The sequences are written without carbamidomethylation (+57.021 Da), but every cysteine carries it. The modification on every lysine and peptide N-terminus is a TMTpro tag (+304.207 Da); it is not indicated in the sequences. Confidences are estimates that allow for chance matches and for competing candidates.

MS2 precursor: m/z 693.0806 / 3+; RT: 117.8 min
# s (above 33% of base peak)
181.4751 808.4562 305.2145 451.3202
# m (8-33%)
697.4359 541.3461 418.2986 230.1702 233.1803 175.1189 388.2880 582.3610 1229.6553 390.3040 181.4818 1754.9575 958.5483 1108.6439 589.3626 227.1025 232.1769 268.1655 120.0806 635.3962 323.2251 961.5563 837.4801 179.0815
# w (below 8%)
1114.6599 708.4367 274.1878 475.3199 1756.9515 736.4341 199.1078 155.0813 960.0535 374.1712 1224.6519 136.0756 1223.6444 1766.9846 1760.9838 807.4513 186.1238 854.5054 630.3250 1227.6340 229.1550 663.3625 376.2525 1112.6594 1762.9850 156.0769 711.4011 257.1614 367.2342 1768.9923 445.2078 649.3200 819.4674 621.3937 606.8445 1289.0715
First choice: LGNFTKPEMK, probability 99%
Chemical formula: C76[13C]21H160N16[15N]6O24S | Theoretical neutral mass: 2076.2223 Da | Precursor error: -1.1 ppm | Explained intensity: 33% | Bond coverage: 9 of 9 | Residues the ladder does not order: none
Assignments:
y4	808.4562
intact tag	305.2145
y1	451.3202
b1	418.2986
y2	582.3610
a1	390.3040
b3	589.3626
Imm-F	120.0806
b6 2+	635.3962
b5	837.4801
a4	708.4367
b2	475.3199
b4	736.4341
y3	711.4011
b5-H2O	819.4674

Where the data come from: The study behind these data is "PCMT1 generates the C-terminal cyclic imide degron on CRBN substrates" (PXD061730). Species listed for the study: Homo sapiens and Mus musculus. Experimental condition: run type: fraction series; material: hippocampus; tmt channels: wild type and Crbn knockout mice (4 each); fraction: 7. The protease here was trypsin. Instrument: Orbitrap Eclipse; fragmentation: HCD.